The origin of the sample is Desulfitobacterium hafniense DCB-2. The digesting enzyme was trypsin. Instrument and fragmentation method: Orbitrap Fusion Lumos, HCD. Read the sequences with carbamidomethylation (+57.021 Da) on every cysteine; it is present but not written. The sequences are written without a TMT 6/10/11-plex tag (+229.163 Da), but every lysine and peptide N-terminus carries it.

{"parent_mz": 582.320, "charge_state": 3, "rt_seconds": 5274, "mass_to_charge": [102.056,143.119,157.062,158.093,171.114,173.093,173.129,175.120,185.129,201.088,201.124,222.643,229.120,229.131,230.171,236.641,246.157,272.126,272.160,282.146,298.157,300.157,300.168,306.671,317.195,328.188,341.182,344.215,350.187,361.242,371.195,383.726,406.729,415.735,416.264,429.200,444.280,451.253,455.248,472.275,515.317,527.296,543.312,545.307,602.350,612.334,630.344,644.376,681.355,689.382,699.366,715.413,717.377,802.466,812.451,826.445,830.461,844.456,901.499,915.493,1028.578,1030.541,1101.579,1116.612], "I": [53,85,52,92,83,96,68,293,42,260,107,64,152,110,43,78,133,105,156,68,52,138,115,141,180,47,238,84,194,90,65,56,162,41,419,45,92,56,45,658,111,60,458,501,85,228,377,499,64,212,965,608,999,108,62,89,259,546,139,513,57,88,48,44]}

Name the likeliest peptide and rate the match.
GGQASSLAEAVEVAAR - firm, 99%

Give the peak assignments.
102.06 = imm(E), 143.12 = int. AV-CO, 158.09 = y1-NH3, 171.11 = int. AV, 173.09 = int. AE-CO, 173.13 = int. SL-CO, 175.12 = y1, 185.13 = int. LA, 201.09 = int. AE, 201.12 = int. SL, 229.12 = int. VE, 229.13 = y2-NH3, 230.17 = intact tag, 246.16 = y2, 272.13 = int. AEA, 272.16 = int. SLA, 282.15 = int. EAV-H2O, 300.16 = int. EAV, 300.17 = y3-NH3, 317.20 = y3, 328.19 = int. VEV, 344.22 = b2, 371.20 = int. AEAV, 416.26 = y4, 429.20 = int. EAVE, 444.28 = a3, 455.25 = b3-NH3, 472.28 = b3, 515.32 = a4, 527.30 = y5-H2O, 543.31 = b4, 545.31 = y5, 602.35 = a5, 612.33 = b5-H2O, 630.34 = b5, 644.38 = y6, 689.38 = a6, 699.37 = b6-H2O, 715.41 = y7, 717.38 = b6, 802.47 = a7, 812.45 = b7-H2O, 826.45 = y8-H2O, 830.46 = b7, 844.46 = y8, 901.50 = b8, 915.49 = y9, 1028.58 = y10, 1030.54 = b9, 1101.58 = b10